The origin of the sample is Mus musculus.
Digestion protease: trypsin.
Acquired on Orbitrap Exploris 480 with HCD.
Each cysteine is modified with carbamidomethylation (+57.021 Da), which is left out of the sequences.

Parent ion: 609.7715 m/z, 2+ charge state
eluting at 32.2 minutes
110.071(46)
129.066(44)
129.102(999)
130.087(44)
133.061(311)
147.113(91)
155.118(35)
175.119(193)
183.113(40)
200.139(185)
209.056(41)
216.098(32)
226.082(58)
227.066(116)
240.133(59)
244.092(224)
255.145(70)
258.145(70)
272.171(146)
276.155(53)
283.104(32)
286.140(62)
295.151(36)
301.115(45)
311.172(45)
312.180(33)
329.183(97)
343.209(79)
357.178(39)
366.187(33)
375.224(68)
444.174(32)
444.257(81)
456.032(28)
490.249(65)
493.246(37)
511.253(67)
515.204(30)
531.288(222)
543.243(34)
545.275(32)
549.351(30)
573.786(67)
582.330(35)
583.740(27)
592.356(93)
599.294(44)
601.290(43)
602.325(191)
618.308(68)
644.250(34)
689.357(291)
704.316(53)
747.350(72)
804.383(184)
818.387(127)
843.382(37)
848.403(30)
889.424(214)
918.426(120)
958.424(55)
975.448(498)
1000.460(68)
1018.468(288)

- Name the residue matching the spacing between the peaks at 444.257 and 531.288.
  The interval measures 87.031 and matches serine (S), residue mass 87.032.

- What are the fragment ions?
  175.119 y1; 272.171 y2; 343.209 y3; 444.257 y4; 531.288 y5; 602.325 y6; 689.357 y7; 804.383 y8; 918.426 y9; 975.448 y10; 244.092 b2; 301.115 b3; 255.145 y2-NH3; 958.424 y10-NH3; 226.082 b2-H2O; 227.066 b2-NH3; 283.104 b3-H2O; 216.098 a2; 357.178 int. STAP

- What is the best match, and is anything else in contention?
  1) DQGNDSASTAPR	confident, 99%
Apparently also in the isolation window: AKEAAEQDVEK (2+, m/z 609.30): 147.113 y1; 200.139 b2; 276.155 y2; 329.183 b3; 375.224 y3; 490.249 y4; 618.308 y5; 747.350 y6; 818.387 y7; 843.382 b8; 889.424 y8; 1018.468 y9